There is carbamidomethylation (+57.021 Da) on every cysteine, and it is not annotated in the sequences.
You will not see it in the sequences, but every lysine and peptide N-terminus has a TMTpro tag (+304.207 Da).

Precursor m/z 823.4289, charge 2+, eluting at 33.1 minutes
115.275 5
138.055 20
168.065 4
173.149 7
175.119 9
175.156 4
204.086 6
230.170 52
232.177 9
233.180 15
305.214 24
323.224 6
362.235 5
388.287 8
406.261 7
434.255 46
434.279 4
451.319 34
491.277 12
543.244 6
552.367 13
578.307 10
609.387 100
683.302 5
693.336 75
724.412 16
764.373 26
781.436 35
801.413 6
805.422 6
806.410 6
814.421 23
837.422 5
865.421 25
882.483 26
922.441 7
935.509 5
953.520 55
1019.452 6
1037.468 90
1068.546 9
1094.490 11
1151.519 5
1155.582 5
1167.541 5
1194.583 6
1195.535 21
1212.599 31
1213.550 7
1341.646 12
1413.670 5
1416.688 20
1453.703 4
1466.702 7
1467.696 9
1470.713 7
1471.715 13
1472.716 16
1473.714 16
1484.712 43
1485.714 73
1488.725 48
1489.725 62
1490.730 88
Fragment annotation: 609.387 [y3], 1037.468 [b8], 693.336 [b4], 953.520 [y7], 434.255 [b1], 781.436 [y5], 451.319 [y1], 1212.599 [y10], 882.483 [y6], 764.373 [b5], 865.421 [b6], 305.214 [whole tag], 814.421 [precursor-18^2], 1195.535 [b10], 724.412 [y4], 552.367 [y2], 491.277 [b2], 1094.490 [b9], 578.307 [b3], 1068.546 [y8], 406.261 [a1], 922.441 [b7], 1019.452 [b8-18], 1194.583 [y10-18], 1155.582 [y9], 1167.541 [a10], 837.422 [a6], 935.509 [y7-18]
Shortlist: {"EGSDATGDGTK": 0.99}
Elemental formula: C55[13C]14H114N14[15N]4O27 | Calculated mass: 1644.8452 Da | Explained intensity: 54% | Bond coverage: 10 of 10 | Protein's organism: Homo sapiens | Measured neutral mass: 1644.843 Da

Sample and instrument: Sample organism: Homo sapiens. Cleaved with trypsin. Instrument and fragmentation method: Orbitrap Exploris 480, HCD.